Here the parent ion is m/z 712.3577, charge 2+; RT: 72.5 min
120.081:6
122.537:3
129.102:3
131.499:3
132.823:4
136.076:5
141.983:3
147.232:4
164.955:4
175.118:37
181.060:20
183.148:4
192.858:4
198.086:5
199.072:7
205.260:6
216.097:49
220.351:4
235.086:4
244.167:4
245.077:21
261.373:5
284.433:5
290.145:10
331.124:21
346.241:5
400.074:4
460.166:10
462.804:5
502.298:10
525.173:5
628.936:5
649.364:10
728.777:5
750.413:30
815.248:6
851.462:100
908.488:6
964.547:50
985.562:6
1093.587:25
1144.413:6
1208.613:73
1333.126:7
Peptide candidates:
#1 SQDEITTFLVDR (confident)
Modifications: none | Molecular formula: C61H98N16O23 | Theoretical neutral mass: 1422.6991 Da | Mass error: +1.2 ppm | Explained intensity: 76% | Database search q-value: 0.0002 | Protein match: Cytochrome c-type biogenesis protein (THSYN_22420, A0A2K8UDA8) | Precursor neutral mass: 1422.701 Da | Order taken from the database: S1-Q2, L9-V10
Peak annotations:
175.118,y1
290.145,y2
502.298,y4
649.364,y5
750.413,y6
851.462,y7
964.547,y8
1093.587,y9
1208.613,y10
216.097,b2
331.124,b3
460.166,b4
198.086,b2-H2O
199.072,b2-NH3
245.077,DE internal
120.081,Imm-F

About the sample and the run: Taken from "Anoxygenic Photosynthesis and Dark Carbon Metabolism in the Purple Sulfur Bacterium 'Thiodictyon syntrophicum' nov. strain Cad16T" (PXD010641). Sample origin: Candidatus Thiodictyon syntrophicum str. Cad16. Sample conditions: strain: Cad16T; genome: GCA_002813775.1; material: cells from in situ dialysis bag culture; medium: autotrophic Pfennig's medium II; setting: Lake Cadagno chemocline, in situ. Proteolysis: trypsin. Note that the data were acquired on Q Exactive with HCD fragmentation.